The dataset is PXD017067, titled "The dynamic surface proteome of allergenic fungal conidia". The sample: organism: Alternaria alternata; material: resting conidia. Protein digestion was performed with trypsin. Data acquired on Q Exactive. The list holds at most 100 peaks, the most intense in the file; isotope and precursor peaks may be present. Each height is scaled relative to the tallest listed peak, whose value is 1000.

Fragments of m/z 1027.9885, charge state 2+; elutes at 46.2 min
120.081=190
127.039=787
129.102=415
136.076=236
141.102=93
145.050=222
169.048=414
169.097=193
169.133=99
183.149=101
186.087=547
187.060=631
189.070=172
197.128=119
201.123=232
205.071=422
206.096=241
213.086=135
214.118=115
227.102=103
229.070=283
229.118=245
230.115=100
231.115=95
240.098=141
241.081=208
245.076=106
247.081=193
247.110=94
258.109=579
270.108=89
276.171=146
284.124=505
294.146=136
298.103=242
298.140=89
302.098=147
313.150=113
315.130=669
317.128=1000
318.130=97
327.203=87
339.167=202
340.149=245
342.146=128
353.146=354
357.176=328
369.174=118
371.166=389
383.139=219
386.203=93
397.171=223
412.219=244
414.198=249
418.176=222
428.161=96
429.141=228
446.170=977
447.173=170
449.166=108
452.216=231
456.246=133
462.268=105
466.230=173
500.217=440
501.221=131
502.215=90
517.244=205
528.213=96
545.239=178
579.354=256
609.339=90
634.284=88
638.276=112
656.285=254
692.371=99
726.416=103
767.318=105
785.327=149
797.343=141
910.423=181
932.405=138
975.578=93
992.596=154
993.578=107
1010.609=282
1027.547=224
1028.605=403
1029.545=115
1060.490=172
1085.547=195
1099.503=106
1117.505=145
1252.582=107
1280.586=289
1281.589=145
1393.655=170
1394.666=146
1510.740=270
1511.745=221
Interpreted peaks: 579.35: y5; 726.42: y6; 1510.74: y14; 189.07: b2; 317.13: b3; 446.17: b4; 545.24: b5; 428.16: b4-H2O; 429.14: b4-NH3; 528.21: b5-NH3; 418.18: a4; 517.24: a5; 120.08: Imm-F; 136.08: Imm-Y; 318.13: b3 M+1; 447.17: b4 M+1; 1511.75: y14 M+1
Peptide matches:
- MGQEVPADSIGDEFKGYIV [strong]
Modifications: none
Molecular formula: C91H139N21O31S
Theoretical neutral mass: 2053.9667 Da
Explained intensity: 21%
Bond coverage: 6 of 18
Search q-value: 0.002
Order taken from the database: M1-G2, P6-E13, K15-V19